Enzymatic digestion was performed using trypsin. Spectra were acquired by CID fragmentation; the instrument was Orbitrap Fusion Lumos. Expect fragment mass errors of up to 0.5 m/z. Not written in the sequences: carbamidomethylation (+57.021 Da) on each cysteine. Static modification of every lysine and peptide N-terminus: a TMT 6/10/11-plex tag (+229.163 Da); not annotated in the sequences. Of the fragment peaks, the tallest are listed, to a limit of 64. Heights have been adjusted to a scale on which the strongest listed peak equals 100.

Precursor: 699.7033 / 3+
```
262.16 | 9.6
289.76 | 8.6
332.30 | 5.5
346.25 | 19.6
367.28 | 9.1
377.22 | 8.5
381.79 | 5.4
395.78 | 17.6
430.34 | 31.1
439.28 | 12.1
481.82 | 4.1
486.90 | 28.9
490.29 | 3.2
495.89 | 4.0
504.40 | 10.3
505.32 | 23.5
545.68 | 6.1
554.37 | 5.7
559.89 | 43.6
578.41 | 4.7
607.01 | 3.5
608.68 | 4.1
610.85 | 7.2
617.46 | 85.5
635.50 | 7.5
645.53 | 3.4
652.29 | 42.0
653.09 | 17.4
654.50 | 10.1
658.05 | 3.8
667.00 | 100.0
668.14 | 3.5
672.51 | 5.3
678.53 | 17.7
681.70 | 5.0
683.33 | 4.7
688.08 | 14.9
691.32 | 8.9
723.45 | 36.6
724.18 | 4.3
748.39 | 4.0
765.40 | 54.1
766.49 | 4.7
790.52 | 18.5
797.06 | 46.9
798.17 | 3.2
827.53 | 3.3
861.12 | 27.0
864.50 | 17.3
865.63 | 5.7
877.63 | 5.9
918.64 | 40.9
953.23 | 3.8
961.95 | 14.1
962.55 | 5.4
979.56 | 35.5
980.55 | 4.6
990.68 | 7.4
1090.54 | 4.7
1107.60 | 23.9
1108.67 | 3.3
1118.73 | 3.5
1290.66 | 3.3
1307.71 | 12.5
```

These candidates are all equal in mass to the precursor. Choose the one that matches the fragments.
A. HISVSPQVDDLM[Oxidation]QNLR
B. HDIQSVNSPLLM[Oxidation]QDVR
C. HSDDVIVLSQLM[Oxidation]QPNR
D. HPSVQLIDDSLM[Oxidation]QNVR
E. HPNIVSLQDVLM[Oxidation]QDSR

Answer E: HPNIVSLQDVLM[Oxidation]QDSR. Matched b and y ions stand at 11 for A, 8 for B, 7 for C, 7 for D and 33 for E.

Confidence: 0.99
Matched peaks: 262.16 (y2) | 377.22 (y3) | 505.32 (y4) | 652.29 (y5) | 765.40 (y6) | 864.50 (y7) | 979.56 (y8) | 490.29 (y8²⁺) | 1107.60 (y9) | 554.37 (y9²⁺) | 610.85 (y10²⁺) | 1307.71 (y11) | 654.50 (y11²⁺) | 367.28 (b1) | 578.41 (b3) | 289.76 (b3²⁺) | 346.25 (b4²⁺) | 790.52 (b5) | 395.78 (b5²⁺) | 877.63 (b6) | 439.28 (b6²⁺) | 990.68 (b7) | 495.89 (b7²⁺) | 1118.73 (b8) | 559.89 (b8²⁺) | 617.46 (b9²⁺) | 667.00 (b10²⁺) | 723.45 (b11²⁺) | 797.06 (b12²⁺) | 861.12 (b13²⁺) | 918.64 (b14²⁺) | 961.95 (b15²⁺) | 748.39 (y6-NH3) | 1090.54 (y9-NH3) | 1290.66 (y11-NH3) | 486.90 (b7-H2O²⁺) | 658.05 (b10-H2O²⁺) | 953.23 (b15-H2O²⁺) | 766.49 (y6 iso1) | 865.63 (y7 iso1) | 980.55 (y8 iso1) | 1108.67 (y9 iso1)